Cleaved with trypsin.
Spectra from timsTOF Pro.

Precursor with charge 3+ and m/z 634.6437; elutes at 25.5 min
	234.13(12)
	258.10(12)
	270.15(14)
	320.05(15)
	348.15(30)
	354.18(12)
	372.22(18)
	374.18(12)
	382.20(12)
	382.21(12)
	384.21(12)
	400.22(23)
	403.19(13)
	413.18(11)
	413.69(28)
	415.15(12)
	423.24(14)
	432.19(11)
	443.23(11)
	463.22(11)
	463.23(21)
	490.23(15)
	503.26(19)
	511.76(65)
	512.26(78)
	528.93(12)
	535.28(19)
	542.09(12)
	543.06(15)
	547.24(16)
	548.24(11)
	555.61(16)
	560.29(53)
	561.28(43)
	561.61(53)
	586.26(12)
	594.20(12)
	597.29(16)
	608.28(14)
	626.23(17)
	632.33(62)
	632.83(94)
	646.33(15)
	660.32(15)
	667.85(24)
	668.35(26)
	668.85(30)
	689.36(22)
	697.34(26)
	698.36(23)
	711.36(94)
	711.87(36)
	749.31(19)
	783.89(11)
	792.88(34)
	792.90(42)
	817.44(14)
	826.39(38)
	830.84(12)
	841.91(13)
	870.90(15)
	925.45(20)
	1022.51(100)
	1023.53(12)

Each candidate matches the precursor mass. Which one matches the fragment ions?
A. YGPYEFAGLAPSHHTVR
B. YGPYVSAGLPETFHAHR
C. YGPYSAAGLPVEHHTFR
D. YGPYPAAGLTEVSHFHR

The answer is C.

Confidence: confident
Fragment matches:
560.29  y4
697.34  y5
826.39  y6
413.69  y6++
925.45  y7
463.23  y7++
1022.51  y8
511.76  y8++
632.33  y11++
667.85  y12++
711.36  y13++
792.90  y14++
528.93  y14+++
561.28  y15+++
503.26  y8-NH3++
783.89  y14-H2O++
749.31  b8-H2O
348.15  int. PYS
512.26  y8++ iso1
561.61  y15+++ iso1
632.83  y11++ iso1
668.35  y12++ iso1